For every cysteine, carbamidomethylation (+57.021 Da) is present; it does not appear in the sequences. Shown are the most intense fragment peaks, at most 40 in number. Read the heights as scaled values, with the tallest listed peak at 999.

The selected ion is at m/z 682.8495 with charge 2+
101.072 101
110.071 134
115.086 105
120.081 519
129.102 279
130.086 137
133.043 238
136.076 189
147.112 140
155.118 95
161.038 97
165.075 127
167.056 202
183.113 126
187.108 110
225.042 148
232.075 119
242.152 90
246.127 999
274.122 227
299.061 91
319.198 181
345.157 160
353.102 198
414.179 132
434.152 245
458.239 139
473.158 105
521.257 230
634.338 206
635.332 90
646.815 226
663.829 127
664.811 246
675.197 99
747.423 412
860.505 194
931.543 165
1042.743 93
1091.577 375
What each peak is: 147.11 y1 +K, 319.20 y3 +TA, 521.26 y5 +SD, 634.34 y6 +L, 747.42 y7 +L, 860.51 y8 +I, 931.54 y9 +A, 1091.58 y10 +C, 274.12 b2 +CL, 434.15 b3 +C, 129.10 y1-H2O, 130.09 y1-NH3, 133.04 a1, 246.13 a2, 232.08 internal-CA, 345.16 internal-LCA, 458.24 internal-LCAI
Peptide: CLCAILLSDTAK
Certainty: 99%
PTMs: only the fixed ones | Elemental formula: C57H101N15O19S2 | Precursor error: +0.4 ppm | Precursor neutral mass: 1363.684 Da

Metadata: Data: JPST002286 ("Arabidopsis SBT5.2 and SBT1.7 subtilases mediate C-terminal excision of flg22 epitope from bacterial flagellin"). Conditions of this sample: organism: Arabidopsis thaliana; strain: Columbia; material: native 2D gel piece of submerged culture medium; genotype: wild type; medium: B5 liquid medium with 1% sucrose; extract: in-gel Lys-C/trypsin digest. Enzyme used for proteolysis: trypsin. Note that the data were acquired on Q Exactive with HCD fragmentation.